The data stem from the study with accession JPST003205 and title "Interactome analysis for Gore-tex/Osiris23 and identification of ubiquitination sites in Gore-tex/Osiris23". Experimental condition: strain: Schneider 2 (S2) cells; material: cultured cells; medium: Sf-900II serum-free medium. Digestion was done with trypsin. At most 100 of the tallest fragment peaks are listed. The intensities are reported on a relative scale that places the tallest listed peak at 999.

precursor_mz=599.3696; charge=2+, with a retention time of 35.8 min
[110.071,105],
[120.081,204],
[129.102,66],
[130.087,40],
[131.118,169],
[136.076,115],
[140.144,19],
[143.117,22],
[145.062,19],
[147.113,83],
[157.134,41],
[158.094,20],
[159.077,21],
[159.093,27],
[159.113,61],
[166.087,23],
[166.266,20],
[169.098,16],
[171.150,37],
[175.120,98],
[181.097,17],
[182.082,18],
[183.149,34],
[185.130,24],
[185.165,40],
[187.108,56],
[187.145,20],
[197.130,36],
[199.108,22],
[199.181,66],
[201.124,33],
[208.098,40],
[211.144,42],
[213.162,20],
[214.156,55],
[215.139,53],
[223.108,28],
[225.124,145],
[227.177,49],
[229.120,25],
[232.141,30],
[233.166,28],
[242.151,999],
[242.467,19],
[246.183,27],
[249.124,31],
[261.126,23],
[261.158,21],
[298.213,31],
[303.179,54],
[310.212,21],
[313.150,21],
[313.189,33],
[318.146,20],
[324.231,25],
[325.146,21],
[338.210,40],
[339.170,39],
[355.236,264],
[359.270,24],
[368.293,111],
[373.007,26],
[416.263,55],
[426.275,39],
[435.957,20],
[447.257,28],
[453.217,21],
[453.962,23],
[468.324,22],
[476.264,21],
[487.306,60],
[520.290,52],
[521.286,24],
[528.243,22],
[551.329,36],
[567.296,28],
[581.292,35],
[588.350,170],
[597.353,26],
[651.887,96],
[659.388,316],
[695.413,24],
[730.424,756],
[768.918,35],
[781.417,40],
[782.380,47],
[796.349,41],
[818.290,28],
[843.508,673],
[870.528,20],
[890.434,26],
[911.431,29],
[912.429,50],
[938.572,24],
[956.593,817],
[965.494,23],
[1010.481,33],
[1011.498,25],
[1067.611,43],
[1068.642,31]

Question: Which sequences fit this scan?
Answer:
- LQIIAATALAGR 99%

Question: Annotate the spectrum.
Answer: {"b2": 242.151, "y10": 956.593, "y8": 730.424, "y9": 843.508, "y7": 659.388, "b3": 355.236, "y6": 588.350, "b2-NH3": 225.124, "y1": 175.120, "int(II-CO)": 199.181, "y5": 487.306, "y4": 416.263, "a2": 214.156, "y3": 303.179, "int(II)": 227.177, "int(IA-CO)": 157.134, "b3-NH3": 338.210, "int(QIIA)": 426.275, "int(ALAG)": 313.189, "int(IIA)": 298.213, "y2": 232.141, "int(IA)": 185.130, "b4": 468.324, "y1-NH3": 158.094}